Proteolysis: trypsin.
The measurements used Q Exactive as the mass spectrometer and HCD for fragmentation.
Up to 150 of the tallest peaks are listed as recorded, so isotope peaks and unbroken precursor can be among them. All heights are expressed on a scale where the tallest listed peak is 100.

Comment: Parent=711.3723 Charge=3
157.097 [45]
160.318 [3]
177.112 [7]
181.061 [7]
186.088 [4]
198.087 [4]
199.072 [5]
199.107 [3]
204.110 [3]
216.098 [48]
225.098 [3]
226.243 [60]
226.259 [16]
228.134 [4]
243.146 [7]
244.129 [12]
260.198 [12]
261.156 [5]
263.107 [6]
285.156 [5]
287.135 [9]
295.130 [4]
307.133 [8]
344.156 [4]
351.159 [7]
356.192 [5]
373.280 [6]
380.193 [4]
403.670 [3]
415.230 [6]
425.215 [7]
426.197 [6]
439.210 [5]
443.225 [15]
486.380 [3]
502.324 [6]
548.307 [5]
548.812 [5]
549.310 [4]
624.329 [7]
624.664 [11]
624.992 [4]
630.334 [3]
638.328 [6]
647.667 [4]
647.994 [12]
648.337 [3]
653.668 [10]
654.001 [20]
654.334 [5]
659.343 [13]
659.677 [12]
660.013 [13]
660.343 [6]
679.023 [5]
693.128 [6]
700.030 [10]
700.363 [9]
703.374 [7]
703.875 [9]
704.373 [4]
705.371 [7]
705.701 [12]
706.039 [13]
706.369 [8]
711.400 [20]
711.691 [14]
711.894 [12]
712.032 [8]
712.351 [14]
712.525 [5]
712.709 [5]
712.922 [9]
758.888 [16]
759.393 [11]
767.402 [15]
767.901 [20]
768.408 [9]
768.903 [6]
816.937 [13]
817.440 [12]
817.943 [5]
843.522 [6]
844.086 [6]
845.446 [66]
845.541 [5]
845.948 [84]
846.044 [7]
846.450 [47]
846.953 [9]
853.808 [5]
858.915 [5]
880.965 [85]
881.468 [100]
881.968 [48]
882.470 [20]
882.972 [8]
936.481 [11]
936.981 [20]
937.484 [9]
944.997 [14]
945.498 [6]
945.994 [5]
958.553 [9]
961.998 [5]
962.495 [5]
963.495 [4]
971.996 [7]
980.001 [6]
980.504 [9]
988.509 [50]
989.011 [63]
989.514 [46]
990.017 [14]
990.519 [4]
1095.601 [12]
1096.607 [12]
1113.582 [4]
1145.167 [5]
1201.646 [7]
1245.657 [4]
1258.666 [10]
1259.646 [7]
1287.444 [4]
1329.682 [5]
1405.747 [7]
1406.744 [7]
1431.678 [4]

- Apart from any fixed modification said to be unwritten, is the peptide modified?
  The answer is no.

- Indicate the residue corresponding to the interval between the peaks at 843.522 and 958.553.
  Here the gap is 115.031, a match for aspartate (D) with its residue mass of 115.027.

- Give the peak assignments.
  b2+ = 157.097 | SQ-H2O internal = 198.087 | SQ internal = 216.098 | VQ internal = 228.134 | b3+ = 244.129 | y2+ = 260.198 | GVQ internal = 285.156 | SQA internal = 287.135 | SQAG internal = 344.156 | QAGV internal = 356.192 | y3+ = 373.280 | a5+ = 415.230 | b5-H2O+ = 425.215 | b5-NH3+ = 426.197 | b5+ = 443.225 | y4+ = 502.324 | y9++ = 548.307 | y9++ M+1 = 548.812 | y9++ M+2 = 549.310 | y16+++ = 630.334 | y17+++ = 659.343 | y17+++ M+1 = 659.677 | y17+++ M+2 = 660.013 | y17+++ M+3 = 660.343 | y11++ = 703.374 | y11++ M+1 = 703.875 | y11++ M+2 = 704.373 | p-H2O+++ = 705.371 | p-NH3+++ = 705.701 | p-NH3+++ M+1 = 706.039 | p-NH3+++ M+2 = 706.369 | y12-NH3++ = 758.888 | y12-NH3++ M+1 = 759.393 | y12++ = 767.402 | y12++ M+1 = 767.901 | y12++ M+2 = 768.408 | y12++ M+3 = 768.903 | y13++ = 816.937 | y13++ M+1 = 817.440 | y13++ M+2 = 817.943 | y7+ = 843.522 | y14++ = 845.446 | y14++ M+1 = 845.948 | y14++ M+2 = 846.450 | y14++ M+3 = 846.953 | y15++ = 880.965 | y15++ M+1 = 881.468 | y15++ M+2 = 881.968 | y15++ M+3 = 882.470 | y16-NH3++ = 936.481 | y16-NH3++ M+1 = 936.981 | y16-NH3++ M+2 = 937.484 | y16++ = 944.997 | y16++ M+1 = 945.498 | y16++ M+2 = 945.994 | y8+ = 958.553 | y17-NH3++ = 980.001 | y17-NH3++ M+1 = 980.504 | y17++ = 988.509 | y17++ M+1 = 989.011 | y17++ M+2 = 989.514 | y17++ M+3 = 990.017 | y9+ = 1095.601 | y9+ M+1 = 1096.607 | y10+ = 1258.666 | y11+ = 1405.747 | y11+ M+1 = 1406.744

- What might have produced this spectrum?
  {"GVSQAGVQFYHDLIDELIK": "99%"}